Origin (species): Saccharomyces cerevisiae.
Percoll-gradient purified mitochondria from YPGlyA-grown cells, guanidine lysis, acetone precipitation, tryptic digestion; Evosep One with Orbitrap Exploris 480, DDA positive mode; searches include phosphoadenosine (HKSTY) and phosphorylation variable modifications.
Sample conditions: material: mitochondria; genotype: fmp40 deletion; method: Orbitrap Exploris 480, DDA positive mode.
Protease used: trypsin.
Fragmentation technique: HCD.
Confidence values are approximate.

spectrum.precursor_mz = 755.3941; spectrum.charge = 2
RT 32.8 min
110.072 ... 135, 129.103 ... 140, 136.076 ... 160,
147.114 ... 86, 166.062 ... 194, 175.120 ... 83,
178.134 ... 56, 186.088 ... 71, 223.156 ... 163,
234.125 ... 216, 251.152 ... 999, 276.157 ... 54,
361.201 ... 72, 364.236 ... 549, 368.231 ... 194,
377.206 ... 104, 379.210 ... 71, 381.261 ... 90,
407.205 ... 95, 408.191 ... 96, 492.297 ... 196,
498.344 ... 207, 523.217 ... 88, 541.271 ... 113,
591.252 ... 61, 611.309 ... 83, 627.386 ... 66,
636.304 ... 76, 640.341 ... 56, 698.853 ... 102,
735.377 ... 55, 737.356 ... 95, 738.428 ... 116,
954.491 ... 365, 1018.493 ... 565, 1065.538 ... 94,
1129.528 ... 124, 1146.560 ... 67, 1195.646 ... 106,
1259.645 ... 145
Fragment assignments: 110.072 = imm. H | 129.103 = y1-H2O | 147.114 = y1 | 223.156 = a2 | 251.152 = b2 | 364.236 = b3 | 379.210 = b7-H2O(2+) | 408.191 = y3 | 492.297 = b4 | 523.217 = y4 | 611.309 = int PGEVLD | 636.304 = y5 | 698.853 = y12(2+) | 735.377 = y6 | 954.491 = y9-CH4SO | 1018.493 = y9 | 1129.528 = y10-NH3 | 1146.560 = y10 | 1195.646 = y11-CH4SO | 1259.645 = y11
Peptide: LHLQPGEVLDM[Oxidation]NK
P(correct): 99%
Competing matches: none close
PTMs: oxidation on M11; Molecular formula: C65H108N18O21S; Mass error: +5.3 ppm; Intensity explained: 66%; Bond coverage: 9 of 12; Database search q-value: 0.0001; Source protein: Large ribosomal subunit protein uL15m (MRPL10, P36520); Residues: 147-159; Neutral mass: 1508.774 Da